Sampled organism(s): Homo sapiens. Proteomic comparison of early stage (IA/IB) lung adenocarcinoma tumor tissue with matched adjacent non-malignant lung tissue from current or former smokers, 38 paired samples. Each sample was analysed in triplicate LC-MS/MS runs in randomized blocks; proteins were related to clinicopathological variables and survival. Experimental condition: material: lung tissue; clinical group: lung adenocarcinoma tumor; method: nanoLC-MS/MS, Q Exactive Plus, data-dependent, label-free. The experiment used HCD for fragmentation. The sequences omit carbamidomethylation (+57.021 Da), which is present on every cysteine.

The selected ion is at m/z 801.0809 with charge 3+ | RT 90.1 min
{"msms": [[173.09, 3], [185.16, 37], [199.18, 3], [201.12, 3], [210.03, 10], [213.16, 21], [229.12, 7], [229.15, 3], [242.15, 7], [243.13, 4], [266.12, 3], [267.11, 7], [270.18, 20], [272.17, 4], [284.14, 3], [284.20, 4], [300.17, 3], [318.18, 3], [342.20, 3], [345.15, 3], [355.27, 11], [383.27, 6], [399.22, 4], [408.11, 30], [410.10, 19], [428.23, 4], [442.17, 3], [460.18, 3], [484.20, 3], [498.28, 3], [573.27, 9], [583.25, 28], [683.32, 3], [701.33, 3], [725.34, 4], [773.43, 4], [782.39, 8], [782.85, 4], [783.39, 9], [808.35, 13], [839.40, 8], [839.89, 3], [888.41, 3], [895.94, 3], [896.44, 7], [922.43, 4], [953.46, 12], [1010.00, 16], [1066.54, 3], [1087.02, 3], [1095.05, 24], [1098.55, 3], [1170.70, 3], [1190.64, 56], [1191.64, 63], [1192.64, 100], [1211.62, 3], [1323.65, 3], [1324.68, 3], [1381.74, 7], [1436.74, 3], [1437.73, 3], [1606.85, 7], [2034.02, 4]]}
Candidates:
1) LVGILDILDEENRLPQPSDQH (prob. 99%)
Chemical formula: C104H169N29O36 | Calculated mass: 2400.2285 Da | Error: -3.2 ppm | Share of listed intensity explained: 53% | Bond coverage: 12 of 20 | Protein match: Unconventional myosin-VI (MYO6, Q9UM54) | Residues whose order the peaks leave open: L1-V2, E10-N12, R13-L14, P15-Q16, P17-D19, Q20-H21
Peaks accounted for: a2 (185.16), internal LD-CO (201.12), b2 (213.16), internal LD (229.12), y2-H2O (266.12), y2-NH3 (267.11), b3 (270.18), y2 (284.14), internal GIL (284.20), internal ILD (342.20), a4 (355.27), b4 (383.27), internal GILD (399.22), y5 (583.25), y12(2+) (725.34), y13(2+) (782.85), y7 (808.35), y14(2+) (839.40), y15(2+) (895.94), y15(2+) iso1 (896.44), y16(2+) (953.46), y17(2+) (1010.00), y18(2+) (1066.54), y19(2+) (1095.05), b11-H2O (1192.64), b12 (1324.68)